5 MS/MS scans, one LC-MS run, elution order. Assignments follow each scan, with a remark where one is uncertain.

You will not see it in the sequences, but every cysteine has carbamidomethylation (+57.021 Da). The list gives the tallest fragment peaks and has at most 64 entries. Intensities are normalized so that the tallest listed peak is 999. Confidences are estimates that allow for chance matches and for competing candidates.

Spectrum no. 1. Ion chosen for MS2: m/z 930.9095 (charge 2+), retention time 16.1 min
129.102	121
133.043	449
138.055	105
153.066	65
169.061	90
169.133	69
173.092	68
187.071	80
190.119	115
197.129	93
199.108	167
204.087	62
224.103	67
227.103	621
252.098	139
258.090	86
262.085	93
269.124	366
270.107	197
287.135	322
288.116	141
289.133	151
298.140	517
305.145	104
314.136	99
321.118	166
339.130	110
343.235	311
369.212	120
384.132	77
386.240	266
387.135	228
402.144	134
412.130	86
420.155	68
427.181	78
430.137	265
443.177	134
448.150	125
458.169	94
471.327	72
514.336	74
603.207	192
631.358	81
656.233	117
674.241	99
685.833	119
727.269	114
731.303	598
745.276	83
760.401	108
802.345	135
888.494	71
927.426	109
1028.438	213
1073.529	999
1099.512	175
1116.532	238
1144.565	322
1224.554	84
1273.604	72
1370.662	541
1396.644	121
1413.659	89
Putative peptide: not identified
Measured neutral mass: 1859.804 Da

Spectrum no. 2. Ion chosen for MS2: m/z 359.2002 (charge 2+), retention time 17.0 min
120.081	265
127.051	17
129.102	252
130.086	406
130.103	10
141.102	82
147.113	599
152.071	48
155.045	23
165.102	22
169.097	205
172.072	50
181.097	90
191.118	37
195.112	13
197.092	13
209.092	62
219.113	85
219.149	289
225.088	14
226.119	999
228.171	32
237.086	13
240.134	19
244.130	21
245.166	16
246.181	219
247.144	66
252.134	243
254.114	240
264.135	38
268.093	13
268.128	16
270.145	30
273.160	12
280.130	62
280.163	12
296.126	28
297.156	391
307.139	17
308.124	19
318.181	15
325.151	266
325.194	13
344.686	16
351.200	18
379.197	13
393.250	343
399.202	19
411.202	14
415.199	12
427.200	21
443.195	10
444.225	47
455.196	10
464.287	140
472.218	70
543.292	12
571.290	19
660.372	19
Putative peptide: GD[-18.0106]VAFVK (prob. 0.90)
Mods: dehydration on D2
Monoisotopic mass: 716.3857 Da
Mass error: +0.2 ppm
Measured neutral mass: 716.386 Da
Labelled peaks:
* 120.081 = imm(F)
* 127.051 = a2
* 129.102 = y1-H2O
* 130.086 = y1-NH3
* 147.113 = y1
* 155.045 = b2
* 169.097 = D[-18.0106]V-CO internal
* 191.118 = AF-CO internal
* 197.092 = D[-18.0106]V internal
* 219.113 = AF internal
* 219.149 = FV-CO internal
* 226.119 = a3
* 228.171 = y2-H2O
* 246.181 = y2
* 247.144 = FV internal
* 254.114 = b3
* 268.128 = D[-18.0106]VA internal
* 297.156 = a4
* 307.139 = b4-H2O
* 318.181 = VAF internal
* 325.151 = b4
* 393.250 = y3
* 415.199 = D[-18.0106]VAF internal
* 444.225 = a5
* 464.287 = y4
* 472.218 = b5
* 543.292 = a6
* 571.290 = b6
* 660.372 = y6

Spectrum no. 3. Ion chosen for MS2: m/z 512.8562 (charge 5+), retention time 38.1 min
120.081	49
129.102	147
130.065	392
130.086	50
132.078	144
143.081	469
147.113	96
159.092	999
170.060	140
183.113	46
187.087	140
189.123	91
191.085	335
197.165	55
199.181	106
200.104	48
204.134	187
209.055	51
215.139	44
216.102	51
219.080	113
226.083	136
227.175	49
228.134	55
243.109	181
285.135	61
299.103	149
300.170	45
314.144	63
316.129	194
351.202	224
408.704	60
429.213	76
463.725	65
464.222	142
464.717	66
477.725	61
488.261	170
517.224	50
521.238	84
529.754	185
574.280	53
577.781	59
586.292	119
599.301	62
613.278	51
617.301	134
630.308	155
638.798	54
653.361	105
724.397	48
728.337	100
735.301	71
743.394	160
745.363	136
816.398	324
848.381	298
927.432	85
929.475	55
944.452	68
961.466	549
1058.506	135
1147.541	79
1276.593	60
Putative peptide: SM[+15.9949]GGKED[+14.0157]LIWELLNQAQEHFGK (prob. 0.35) / SM[+15.9949]GGKE[+14.0157]DLIWELLNQAQEHFGK (prob. 0.30) / SM[+15.9949]GGK[+14.0157]EDLIWELLNQAQEHFGK (prob. 0.20)
Protein's organism: Homo sapiens
Measured neutral mass: 2559.245 Da
Labelled peaks under the best match:
* 120.081 = imm(F)
* 129.102 = y1-H2O
* 130.086 = y1-NH3
* 147.113 = y1
* 159.092 = imm(W)
* 199.181 = LI-CO internal
* 200.104 = QA internal
* 204.134 = y2
* 227.175 = LI internal
* 228.134 = LN internal
* 243.109 = NQ internal
* 285.135 = HF internal
* 300.170 = IW internal
* 314.144 = NQA internal
* 316.129 = WE internal
* 351.202 = y3
* 408.704 = y7²⁺
* 429.213 = IWE internal
* 463.725 = y8-H2O²⁺
* 464.222 = y8-NH3²⁺
* 488.261 = y4
* 521.238 = y9-NH3²⁺
* 529.754 = y9²⁺
* 574.280 = b10²⁺
* 577.781 = y10-NH3²⁺
* 586.292 = y10²⁺
* 617.301 = y5
* 638.798 = b11²⁺
* 728.337 = y6-NH3
* 735.301 = b7
* 745.363 = y6
* 816.398 = y7
* 848.381 = b8
* 927.432 = y8-NH3
* 944.452 = y8
* 961.466 = b9
* 1058.506 = y9
* 1147.541 = b10
* 1276.593 = b11

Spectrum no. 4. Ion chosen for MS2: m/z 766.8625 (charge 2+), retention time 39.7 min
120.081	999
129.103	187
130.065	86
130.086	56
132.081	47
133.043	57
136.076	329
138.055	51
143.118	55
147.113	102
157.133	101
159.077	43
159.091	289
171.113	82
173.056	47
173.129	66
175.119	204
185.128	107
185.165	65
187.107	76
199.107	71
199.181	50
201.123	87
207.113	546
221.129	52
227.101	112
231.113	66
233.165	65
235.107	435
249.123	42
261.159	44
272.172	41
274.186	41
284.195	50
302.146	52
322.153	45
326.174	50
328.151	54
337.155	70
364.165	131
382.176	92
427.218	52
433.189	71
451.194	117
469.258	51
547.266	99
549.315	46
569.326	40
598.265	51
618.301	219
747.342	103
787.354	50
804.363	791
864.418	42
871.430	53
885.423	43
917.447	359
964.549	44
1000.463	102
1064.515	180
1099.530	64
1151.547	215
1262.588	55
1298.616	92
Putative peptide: SFFSFLGEAFD[-18.0106]GAR (prob. 0.85)
Mods: dehydration on D11
Monoisotopic mass: 1531.7096 Da
Mass error: +0.6 ppm
Measured neutral mass: 1531.710 Da
Labelled peaks:
* 120.081 = imm(F)
* 143.118 = LG-CO internal
* 171.113 = LG internal
* 175.119 = y1
* 207.113 = a2
* 233.165 = FL-CO internal
* 235.107 = b2
* 261.159 = FL internal
* 364.165 = b3-H2O
* 382.176 = b3
* 451.194 = b4-H2O
* 547.266 = y5
* 598.265 = b5-H2O
* 618.301 = y6
* 747.342 = y7
* 804.363 = y8
* 917.447 = y9
* 1064.515 = y10
* 1151.547 = y11
* 1298.616 = y12

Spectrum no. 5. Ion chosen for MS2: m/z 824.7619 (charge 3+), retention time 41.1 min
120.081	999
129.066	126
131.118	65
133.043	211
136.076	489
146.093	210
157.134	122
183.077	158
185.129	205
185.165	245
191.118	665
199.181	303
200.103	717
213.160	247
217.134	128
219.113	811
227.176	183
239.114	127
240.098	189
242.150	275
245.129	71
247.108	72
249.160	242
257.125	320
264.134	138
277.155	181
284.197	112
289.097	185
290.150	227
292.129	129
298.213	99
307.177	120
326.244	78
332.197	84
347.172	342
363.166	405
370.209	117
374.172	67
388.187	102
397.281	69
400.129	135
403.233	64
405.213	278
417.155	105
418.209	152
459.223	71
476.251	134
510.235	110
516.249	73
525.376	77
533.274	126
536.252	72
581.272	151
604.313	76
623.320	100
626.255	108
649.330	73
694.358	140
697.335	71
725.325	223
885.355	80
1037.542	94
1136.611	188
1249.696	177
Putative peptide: QHDVTQSKLFSLKTSMIQHDK at M+1 (prob. 0.35)
Measured neutral mass: 2471.264 Da (M+1 peak)
Labelled peaks:
* 120.081 = imm(F)
* 200.103 = y3²⁺
* 264.134 = y4²⁺
* 510.235 = y4-NH3
* 581.272 = b5
* 623.320 = y5-NH3
* 1037.542 = b9

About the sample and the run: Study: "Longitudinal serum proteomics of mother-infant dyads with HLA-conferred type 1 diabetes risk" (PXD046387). The specimen is from Homo sapiens. Conditions of this sample: material: serum; clinical group: HLA-conferred type 1 diabetes risk; time: time of delivery. Digestion protease: trypsin. Fragmentation by HCD; spectra measured on Q Exactive HF.